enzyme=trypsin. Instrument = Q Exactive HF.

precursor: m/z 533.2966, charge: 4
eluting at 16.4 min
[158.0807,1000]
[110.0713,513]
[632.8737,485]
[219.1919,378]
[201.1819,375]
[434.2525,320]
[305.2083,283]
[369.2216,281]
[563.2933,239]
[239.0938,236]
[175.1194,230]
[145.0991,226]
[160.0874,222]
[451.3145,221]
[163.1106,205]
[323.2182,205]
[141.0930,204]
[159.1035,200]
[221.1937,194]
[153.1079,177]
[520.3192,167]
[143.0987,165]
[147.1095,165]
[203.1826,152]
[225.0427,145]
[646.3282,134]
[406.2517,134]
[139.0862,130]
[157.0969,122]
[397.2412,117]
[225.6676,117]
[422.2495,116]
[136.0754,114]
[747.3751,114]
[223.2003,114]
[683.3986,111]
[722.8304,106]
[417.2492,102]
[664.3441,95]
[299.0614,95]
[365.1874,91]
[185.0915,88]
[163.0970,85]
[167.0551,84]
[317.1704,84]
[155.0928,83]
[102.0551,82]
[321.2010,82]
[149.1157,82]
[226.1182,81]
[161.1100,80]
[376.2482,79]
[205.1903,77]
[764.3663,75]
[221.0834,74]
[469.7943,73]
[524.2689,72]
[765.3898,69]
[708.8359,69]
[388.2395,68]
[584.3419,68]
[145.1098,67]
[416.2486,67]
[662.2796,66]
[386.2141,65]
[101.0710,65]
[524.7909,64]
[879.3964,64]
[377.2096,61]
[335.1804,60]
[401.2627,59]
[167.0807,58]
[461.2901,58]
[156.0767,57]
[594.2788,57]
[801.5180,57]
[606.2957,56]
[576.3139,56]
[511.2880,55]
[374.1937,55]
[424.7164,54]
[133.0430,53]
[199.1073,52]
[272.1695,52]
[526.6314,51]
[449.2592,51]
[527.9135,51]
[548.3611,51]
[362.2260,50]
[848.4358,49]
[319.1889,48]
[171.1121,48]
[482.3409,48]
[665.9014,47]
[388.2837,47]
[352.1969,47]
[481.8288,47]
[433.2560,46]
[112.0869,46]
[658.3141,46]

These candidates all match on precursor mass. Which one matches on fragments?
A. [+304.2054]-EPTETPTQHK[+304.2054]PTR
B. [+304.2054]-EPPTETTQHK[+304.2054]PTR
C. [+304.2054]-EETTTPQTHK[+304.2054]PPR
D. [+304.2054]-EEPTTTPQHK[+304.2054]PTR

[+304.2054]-EETTTPQTHK[+304.2054]PPR, choice C. Number of matched b and y ions: 2 for A, 2 for B, 15 for C and 4 for D.

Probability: 99%
Peak assignments: 110.0713 is imm. H | 632.8737 is y8^2 | 434.2525 is b1 | 305.2083 is whole tag | 369.2216 is y3 | 563.2933 is b2 | 175.1194 is y1 | 520.3192 is y6^2 | 646.3282 is b3-H2O | 406.2517 is a1 | 422.2495 is y8^3 | 747.3751 is b4-H2O | 683.3986 is y9^2 | 664.3441 is b3 | 102.0551 is imm. E | 469.7943 is y5^2 | 765.3898 is b4 | 584.3419 is y7^2 | 101.0710 is imm. Q | 401.2627 is y4^2 | 801.5180 is y4 | 272.1695 is y2 | 848.4358 is b5-H2O | 352.1969 is y3-NH3 | 112.0869 is imm. R-NH3